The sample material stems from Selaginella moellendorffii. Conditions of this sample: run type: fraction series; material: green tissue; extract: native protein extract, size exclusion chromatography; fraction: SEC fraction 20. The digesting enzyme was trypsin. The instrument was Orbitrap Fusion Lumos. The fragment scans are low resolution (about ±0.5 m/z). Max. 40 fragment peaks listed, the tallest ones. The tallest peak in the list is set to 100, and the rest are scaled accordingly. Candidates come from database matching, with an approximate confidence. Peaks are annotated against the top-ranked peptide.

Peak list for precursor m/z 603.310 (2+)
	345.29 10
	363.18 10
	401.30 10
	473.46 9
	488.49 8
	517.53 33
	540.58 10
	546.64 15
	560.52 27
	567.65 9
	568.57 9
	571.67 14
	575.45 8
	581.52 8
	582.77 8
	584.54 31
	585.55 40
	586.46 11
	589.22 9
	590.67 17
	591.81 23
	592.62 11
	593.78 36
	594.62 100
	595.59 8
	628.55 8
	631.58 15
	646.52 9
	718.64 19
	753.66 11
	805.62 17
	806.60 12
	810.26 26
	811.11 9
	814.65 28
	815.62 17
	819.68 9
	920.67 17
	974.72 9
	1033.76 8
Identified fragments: y3 = 345.29 | y4 = 473.46 | y5 = 560.52 | y6 = 631.58 | y7 = 718.64 | y8 = 805.62 | y9 = 920.67 | y10 = 1033.76 | y10 2+ = 517.53 | b4 = 401.30 | b5 = 488.49 | b6 = 575.45 | b7 = 646.52 | b10 = 974.72 | b7-H2O = 628.55 | prec-H2O 2+ = 594.62
Match: ATLDSSASQLGR
Match probability: 0.99
Mods: none
Elemental formula: C48H84N16O20
Share of listed intensity explained: 45%
Backbone bonds with an ion: 9 of 11
Measured neutral mass: 1204.605 Da
Residues the ladder does not order: A1-T2, G11-R12